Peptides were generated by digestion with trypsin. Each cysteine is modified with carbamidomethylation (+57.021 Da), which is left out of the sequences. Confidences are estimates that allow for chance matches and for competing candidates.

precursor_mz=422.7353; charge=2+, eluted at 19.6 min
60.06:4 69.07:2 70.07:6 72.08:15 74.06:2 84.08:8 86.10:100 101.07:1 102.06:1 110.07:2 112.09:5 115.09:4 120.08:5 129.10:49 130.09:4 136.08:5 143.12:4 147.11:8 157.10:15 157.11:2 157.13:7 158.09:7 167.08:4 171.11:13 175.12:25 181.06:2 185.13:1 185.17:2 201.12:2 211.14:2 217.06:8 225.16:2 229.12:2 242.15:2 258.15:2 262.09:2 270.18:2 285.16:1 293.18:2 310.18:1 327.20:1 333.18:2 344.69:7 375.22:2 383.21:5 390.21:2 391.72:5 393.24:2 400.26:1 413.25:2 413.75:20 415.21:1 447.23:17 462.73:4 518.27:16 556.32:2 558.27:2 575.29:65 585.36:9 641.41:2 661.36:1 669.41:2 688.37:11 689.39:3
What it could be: {"GVLGAGTNR": "65%", "GVIGAGTNR": "35%"}
Neutral mass: 843.456 Da
Annotated peaks for the leading candidate:
60.06 4 n/a
69.07 2 n/a
70.07 6 n/a
72.08 15 V immonium
74.06 2 T immonium
84.08 8 n/a
86.10 100 L/I immonium
101.07 1 n/a
102.06 1 n/a
110.07 2 n/a
112.09 5 R-NH3 immonium
115.09 4 n/a
120.08 5 n/a
129.10 49 a2
130.09 4 n/a
136.08 5 n/a
143.12 4 int LG-CO
147.11 8 n/a
157.10 15 b2
157.11 2 y1-H2O
157.13 7 n/a
158.09 7 y1-NH3
167.08 4 n/a
171.11 13 int LG
175.12 25 y1
181.06 2 n/a
185.13 1 n/a
185.17 2 n/a
201.12 2 n/a
211.14 2 n/a
217.06 8 n/a
225.16 2 n/a
229.12 2 n/a
242.15 2 int LGA
258.15 2 n/a
262.09 2 n/a
270.18 2 b3
285.16 1 n/a
293.18 2 n/a
310.18 1 n/a
327.20 1 b4
333.18 2 n/a
344.69 7 y7++
375.22 2 n/a
383.21 5 n/a
390.21 2 y3
391.72 5 n/a
393.24 2 n/a
400.26 1 n/a
413.25 2 n/a
413.75 20 n/a
415.21 1 n/a
447.23 17 y4
462.73 4 n/a
518.27 16 y5
556.32 2 n/a
558.27 2 y6-NH3
575.29 65 y6
585.36 9 n/a
641.41 2 n/a
661.36 1 n/a
669.41 2 n/a
688.37 11 y7
689.39 3 n/a